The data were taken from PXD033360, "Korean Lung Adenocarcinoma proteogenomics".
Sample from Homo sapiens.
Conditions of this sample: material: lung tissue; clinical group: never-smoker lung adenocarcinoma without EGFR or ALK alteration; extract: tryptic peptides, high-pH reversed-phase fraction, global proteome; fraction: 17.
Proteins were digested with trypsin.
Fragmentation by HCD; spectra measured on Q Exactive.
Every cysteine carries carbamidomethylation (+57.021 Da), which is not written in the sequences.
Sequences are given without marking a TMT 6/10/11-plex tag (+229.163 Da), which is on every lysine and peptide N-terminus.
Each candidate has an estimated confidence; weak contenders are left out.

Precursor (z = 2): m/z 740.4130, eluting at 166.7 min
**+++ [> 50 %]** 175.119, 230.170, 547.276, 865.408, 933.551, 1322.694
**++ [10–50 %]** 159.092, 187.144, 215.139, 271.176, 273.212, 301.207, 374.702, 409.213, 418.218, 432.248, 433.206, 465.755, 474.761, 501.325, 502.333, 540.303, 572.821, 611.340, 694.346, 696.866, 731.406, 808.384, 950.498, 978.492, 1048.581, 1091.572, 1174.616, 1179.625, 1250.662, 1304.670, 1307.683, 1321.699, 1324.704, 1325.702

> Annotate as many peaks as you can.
{"y1 +R": 175.119, "y4 +LTI": 502.333, "y8": 933.551, "y9 +D": 1048.581, "y10 +M": 1179.625, "b1 +A": 301.207, "b2 +M": 432.248, "b3 +D": 547.276, "b4 +F": 694.346, "b5 +N": 808.384, "b6 +G": 865.408, "b7 +I": 978.492, "b8 +L": 1091.572, "y2-NH3": 271.176, "b9-H2O": 1174.616, "a1": 273.212, "a7": 950.498, "p-H2O++": 731.406, "int. LT-CO": 187.144, "int. LT": 215.139, "cleaved tag": 230.170}

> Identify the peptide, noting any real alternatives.
AMDFNGILTIR - very strong, 99%

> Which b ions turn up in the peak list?
b1, b2, b3, b4, b5, b6, b7 and b8.